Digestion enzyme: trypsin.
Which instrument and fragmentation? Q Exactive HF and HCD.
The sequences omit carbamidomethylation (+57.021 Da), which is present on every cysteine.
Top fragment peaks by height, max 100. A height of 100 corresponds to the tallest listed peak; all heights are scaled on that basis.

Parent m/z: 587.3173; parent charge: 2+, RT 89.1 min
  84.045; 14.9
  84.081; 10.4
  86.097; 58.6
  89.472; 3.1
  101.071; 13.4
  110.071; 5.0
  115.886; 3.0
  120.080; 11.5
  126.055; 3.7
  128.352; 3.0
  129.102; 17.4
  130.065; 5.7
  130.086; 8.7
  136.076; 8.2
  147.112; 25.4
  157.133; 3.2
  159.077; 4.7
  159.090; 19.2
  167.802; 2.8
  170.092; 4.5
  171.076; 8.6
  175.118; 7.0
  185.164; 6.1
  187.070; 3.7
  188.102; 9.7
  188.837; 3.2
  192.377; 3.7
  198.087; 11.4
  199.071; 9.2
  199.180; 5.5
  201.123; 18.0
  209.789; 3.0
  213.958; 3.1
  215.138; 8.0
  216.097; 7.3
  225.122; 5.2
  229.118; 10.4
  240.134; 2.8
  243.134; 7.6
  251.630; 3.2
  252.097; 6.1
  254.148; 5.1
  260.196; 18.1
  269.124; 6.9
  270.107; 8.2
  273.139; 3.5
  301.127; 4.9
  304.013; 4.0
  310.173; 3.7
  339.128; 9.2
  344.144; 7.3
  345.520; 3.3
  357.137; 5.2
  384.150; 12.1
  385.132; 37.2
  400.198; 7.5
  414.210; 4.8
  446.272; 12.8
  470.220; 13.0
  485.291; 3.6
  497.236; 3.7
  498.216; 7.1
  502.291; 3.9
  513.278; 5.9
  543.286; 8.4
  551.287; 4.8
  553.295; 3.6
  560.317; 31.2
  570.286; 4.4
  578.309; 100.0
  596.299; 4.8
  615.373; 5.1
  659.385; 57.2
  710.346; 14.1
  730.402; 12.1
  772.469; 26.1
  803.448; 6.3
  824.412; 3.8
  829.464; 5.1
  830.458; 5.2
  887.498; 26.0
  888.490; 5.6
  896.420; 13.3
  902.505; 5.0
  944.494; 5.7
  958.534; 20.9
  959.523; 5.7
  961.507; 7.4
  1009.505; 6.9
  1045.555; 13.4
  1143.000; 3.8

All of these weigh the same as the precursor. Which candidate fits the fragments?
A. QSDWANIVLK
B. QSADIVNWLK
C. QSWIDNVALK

Answer: B, QSADIVNWLK. Matched b and y ions stand at 5 for A, 10 for B and 7 for C.

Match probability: 0.99
Fragment annotation: parent-H2O++ at 578.309; imm(L/I) at 86.097; y(5) at 659.385; b(4)-NH3 at 385.132; y(4) at 560.317; y(6) at 772.469; y(7) at 887.498; y(1) at 147.112; y(8) at 958.534; imm(W) at 159.090; y(2) at 260.196; internal-DI-CO at 201.123; y(1)-H2O at 129.102; imm(Q-NH3) at 84.045; b(7)-H2O at 710.346; y(9) at 1045.555; a(1) at 101.071; b(8)-H2O at 896.420; y(3) at 446.272; b(4)-H2O at 384.150; b(2)-H2O at 198.087; internal-DI at 229.118; imm(K-NH3) at 84.081; a(2) at 188.102; b(2)-NH3 at 199.071; y(1)-NH3 at 130.086; y(4)-NH3 at 543.286; b(3)-NH3 at 270.107; internal-VNW at 400.198; b(2) at 216.097; b(5)-NH3 at 498.216; b(3)-H2O at 269.124; b(9)-H2O at 1009.505; internal-IVNW at 513.278; internal-NW at 301.127; b(6)-H2O at 596.299; internal-NWL at 414.210; internal-SA at 159.077; internal-AD at 187.070; b(5)-H2O at 497.236